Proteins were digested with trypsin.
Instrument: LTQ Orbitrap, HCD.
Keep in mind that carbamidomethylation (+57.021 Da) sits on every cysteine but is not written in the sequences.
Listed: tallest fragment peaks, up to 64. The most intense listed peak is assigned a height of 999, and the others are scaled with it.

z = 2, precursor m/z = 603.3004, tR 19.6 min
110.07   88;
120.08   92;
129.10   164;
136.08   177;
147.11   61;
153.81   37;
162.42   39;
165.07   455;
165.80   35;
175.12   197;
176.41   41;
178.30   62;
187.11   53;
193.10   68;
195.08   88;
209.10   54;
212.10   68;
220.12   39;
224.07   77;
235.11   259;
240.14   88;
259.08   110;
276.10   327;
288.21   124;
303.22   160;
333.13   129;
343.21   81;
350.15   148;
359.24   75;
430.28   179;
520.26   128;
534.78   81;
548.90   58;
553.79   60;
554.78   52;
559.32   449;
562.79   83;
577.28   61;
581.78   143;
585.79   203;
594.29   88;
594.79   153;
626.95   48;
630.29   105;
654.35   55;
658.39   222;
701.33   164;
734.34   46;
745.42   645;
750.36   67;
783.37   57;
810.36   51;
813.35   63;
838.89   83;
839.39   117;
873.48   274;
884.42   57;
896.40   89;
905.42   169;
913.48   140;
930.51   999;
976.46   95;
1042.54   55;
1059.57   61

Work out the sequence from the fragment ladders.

A neutral mass of 1204.586 Da follows from the precursor at m/z 603.3004 with charge 2+.

In the y series, reading runs from the C-terminus and begins at water plus a proton (19.018):
y1 175.12: +156.10 = R
y2 288.21: +113.09 = L/I
y3 359.24: +71.03 = A
y4 430.28: +71.04 = A
y5 559.32: +129.04 = E
y6 658.39: +99.07 = V
y7 745.42: +87.03 = S
y8 873.48: +128.06 = Q
y9 930.51: +57.03 = G
Remainder from the last y ion to MH+: 275.08 = a gap, perhaps M(+15.99) + Q

The b series goes from the N-terminus, and its starting value is a proton (1.007):
b2 276.10: +275.09 = a gap, perhaps M(+15.99) + Q
b3 333.13: +57.03 = G

Together the steps give <275.09>GQSVEAALR, with each open stretch written as its mass. Read L as L or I.

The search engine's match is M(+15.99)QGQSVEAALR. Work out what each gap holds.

M(+15.99)Q weighs 275.094, for the gap of 275.09.
Total: 1204.587 Da calculated, 1204.586 Da from the precursor.

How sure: very strong, 99%
Ion assignments:
- y9, 930.51
- y7, 745.42
- y5, 559.32
- b2, 276.10
- y8, 873.48
- y6, 658.39
- y1, 175.12
- y4, 430.28
- precursor-NH3^2+, 594.79
- y9-NH3, 913.48
- b3, 333.13
- y2, 288.21
- b2-NH3, 259.08
- y3, 359.24
- b2-CH4SO, 212.10
- b8-CH4SO, 783.37
- internal-SV, 187.11